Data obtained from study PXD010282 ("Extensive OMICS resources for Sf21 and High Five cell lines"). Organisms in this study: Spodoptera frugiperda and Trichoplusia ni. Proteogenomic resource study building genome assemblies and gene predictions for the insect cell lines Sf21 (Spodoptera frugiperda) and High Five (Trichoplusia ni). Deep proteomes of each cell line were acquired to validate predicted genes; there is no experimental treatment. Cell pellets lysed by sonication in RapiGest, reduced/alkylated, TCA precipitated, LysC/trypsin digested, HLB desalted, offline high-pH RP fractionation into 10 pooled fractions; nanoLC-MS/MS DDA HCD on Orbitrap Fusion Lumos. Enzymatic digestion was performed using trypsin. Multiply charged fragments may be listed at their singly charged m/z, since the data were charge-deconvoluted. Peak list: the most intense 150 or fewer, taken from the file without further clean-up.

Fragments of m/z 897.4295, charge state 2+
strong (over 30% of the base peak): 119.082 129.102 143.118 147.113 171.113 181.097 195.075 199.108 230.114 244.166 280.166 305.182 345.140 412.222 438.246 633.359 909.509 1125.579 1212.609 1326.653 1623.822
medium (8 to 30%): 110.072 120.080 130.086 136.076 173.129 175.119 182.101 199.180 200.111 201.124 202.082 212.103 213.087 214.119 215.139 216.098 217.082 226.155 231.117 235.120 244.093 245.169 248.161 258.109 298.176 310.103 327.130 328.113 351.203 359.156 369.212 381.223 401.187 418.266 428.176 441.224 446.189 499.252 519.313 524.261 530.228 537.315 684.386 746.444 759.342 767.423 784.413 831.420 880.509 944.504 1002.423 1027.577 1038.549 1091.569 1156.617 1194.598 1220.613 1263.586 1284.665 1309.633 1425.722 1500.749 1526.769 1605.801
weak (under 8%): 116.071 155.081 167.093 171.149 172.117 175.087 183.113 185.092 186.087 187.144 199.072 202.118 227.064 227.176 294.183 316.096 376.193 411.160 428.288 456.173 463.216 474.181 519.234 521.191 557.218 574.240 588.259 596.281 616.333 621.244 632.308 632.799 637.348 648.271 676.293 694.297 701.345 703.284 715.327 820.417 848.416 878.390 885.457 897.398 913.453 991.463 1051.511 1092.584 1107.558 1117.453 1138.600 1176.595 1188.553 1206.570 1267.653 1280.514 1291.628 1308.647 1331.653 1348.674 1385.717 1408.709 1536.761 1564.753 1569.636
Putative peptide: TQDTQEFLM(+15.99)FVGHPK
Match confidence: very high, 99%
Other candidates: none in contention
Calculated monoisotopic mass: 1792.8454 Da
Matched intensity: 33%
Bonds covered: 13 of 14
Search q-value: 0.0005
Neutral mass: 1792.844 Da
Residues whose order the peaks leave open: T1-Q2
Assigned peaks: {"230.114": "b2+", "244.166": "y2+", "345.140": "b3+", "438.246": "y4+", "147.113": "y1+", "129.102": "y1-H2O+", "1027.577": "y9-CH4SO+", "684.386": "y6+", "1156.617": "y10-CH4SO+", "880.509": "y8-CH4SO+", "327.130": "b3-H2O+", "110.072": "immonium H", "212.103": "b2-H2O+", "767.423": "y7-CH4SO+", "226.155": "y2-H2O+", "328.113": "b3-NH3+", "381.223": "y3+", "537.315": "y5+", "831.420": "y7+", "130.086": "y1-NH3+", "428.176": "b4-H2O+", "1500.749": "y13-CH4SO+", "1220.613": "y10+", "446.189": "b4+", "944.504": "y8+", "120.080": "immonium F", "231.117": "b2+ isotope", "245.169": "y2+ isotope", "213.087": "b2-NH3+", "1091.569": "y9+", "359.156": "int. TQE", "441.224": "int. FVGH", "202.118": "a2+", "474.181": "int. DTQE", "1385.717": "y12-CH4SO+", "703.284": "b6+", "1564.753": "y13+", "1331.653": "y11-NH3+", "557.218": "b5-NH3+", "1348.674": "y11+"}